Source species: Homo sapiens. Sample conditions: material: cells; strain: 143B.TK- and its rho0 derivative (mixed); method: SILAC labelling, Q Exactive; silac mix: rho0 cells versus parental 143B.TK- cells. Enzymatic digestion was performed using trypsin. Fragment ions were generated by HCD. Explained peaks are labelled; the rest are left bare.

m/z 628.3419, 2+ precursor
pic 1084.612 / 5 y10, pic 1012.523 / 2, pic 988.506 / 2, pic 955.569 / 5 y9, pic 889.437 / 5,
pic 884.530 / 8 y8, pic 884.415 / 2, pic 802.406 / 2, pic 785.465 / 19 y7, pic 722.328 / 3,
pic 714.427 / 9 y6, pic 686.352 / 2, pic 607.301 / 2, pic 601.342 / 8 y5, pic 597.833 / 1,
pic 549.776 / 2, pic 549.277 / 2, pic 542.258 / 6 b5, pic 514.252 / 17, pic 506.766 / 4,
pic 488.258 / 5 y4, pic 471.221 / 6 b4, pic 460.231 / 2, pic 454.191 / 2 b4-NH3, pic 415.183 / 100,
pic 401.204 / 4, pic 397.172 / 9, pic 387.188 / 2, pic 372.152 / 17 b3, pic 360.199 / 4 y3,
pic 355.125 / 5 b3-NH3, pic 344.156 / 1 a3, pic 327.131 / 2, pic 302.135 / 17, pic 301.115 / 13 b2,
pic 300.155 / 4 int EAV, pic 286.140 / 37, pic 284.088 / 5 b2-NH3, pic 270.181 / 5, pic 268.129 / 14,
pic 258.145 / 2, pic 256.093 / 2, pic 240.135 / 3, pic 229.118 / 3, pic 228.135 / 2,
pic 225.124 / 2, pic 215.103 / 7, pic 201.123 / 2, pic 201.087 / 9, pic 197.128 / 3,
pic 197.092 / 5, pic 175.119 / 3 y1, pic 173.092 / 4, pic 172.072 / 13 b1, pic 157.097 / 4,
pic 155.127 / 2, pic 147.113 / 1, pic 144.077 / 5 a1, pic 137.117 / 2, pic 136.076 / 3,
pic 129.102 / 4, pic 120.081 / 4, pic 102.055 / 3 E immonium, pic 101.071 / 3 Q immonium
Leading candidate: [Carbamyl]-QEAVALLQGQR 0.99
Mods: carbamylation on the N-terminus
Molecular formula: C52H90N18O18
Calculated monoisotopic mass: 1254.6680 Da
Precursor mass error: +1.0 ppm
Explained intensity: 33%
From protein: Adapter molecule crk (CRK, P46108)
Position in protein: 21-31
Observed mass: 1254.669 Da
Residues whose order the peaks leave open: G9-Q10